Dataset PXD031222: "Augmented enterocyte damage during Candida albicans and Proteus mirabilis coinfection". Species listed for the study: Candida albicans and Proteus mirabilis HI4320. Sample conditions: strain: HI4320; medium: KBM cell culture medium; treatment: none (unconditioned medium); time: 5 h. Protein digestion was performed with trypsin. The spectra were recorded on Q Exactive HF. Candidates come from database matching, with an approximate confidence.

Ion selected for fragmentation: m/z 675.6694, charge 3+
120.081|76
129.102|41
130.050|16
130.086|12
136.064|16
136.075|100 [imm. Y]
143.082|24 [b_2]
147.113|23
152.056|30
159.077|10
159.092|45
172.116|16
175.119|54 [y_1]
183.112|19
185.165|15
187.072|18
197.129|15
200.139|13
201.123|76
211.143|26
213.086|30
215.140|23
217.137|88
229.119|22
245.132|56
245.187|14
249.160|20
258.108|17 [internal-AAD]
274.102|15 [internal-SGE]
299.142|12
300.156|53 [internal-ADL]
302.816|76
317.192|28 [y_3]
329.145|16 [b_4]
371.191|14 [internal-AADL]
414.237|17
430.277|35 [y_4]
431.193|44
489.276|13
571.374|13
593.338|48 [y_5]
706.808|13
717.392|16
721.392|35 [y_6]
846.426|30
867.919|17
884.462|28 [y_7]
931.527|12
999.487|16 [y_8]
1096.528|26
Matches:
1) AAADLISGETPDYQYLAAR (0.99)
Modifications: none | Precursor error: +0.6 ppm | Backbone bonds with an ion: 9 of 18 | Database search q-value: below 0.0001 | Protein match: Ribonucleoside-diphosphate reductase (nrdA, B4EZ31) | Residues: 65-83 | Protein's organism: Proteus mirabilis | Stretches of unproven order: A3-D4, L5-P11